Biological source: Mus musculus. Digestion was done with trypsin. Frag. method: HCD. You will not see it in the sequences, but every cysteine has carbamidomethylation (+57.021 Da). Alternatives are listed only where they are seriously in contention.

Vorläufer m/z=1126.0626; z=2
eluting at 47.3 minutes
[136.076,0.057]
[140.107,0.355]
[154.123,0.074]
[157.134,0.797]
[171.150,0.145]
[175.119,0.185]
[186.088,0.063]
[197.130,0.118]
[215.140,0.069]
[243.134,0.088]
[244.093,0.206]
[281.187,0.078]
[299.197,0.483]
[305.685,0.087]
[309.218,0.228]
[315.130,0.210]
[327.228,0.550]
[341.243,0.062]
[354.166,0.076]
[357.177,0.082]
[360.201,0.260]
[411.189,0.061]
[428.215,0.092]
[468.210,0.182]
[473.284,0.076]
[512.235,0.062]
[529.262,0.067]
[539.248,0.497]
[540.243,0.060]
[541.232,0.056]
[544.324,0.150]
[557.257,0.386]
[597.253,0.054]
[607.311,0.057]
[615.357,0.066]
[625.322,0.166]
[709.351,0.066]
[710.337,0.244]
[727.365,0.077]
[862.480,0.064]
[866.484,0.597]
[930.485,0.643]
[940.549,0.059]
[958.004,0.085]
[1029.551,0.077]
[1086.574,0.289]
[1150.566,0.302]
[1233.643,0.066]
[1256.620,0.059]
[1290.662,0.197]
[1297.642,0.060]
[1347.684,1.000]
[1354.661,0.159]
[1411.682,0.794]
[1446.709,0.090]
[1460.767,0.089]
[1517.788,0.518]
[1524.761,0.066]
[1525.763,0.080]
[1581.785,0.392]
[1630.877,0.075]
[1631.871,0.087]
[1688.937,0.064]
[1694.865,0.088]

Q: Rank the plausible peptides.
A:
1. ELENALGIGGFGYPAM(+15.99)AAINAR, 0.99

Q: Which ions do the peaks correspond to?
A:
ion	m/z
y14-CH4SO	1347.68
y14	1411.68
y9	930.49
y9-CH4SO	866.48
y16-CH4SO	1517.79
b5-H2O	539.25
y16	1581.79
b5	557.26
y11	1150.57
y11-CH4SO	1086.57
y3	360.20
b7-NH3	710.34
int ENA	315.13
y13-CH4SO	1290.66
y1	175.12
b4-H2O	468.21
y13	1354.66
y5	544.32
int LENA	428.22
y15-CH4SO	1460.77
b2	243.13
y17	1694.87
y17-CH4SO isotope	1631.87
int LEN	357.18
y15 isotope	1525.76
b7	727.37
y10-CH4SO	1029.55
y4	473.28
b3-H2O	354.17
y17-CH4SO	1630.88
a2	215.14
a5	529.26
y12-CH4SO	1233.64
b7-H2O	709.35
y15	1524.76
y6	615.36
y12	1297.64
immonium Y	136.08

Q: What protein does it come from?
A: Protein disulfide-isomerase A6 (Pdia6, Q922R8), residues 344 to 365.

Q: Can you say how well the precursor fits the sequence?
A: Computed m/z 1126.0624, giving +0.2 ppm error.

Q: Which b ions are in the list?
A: b2, b5 and b7.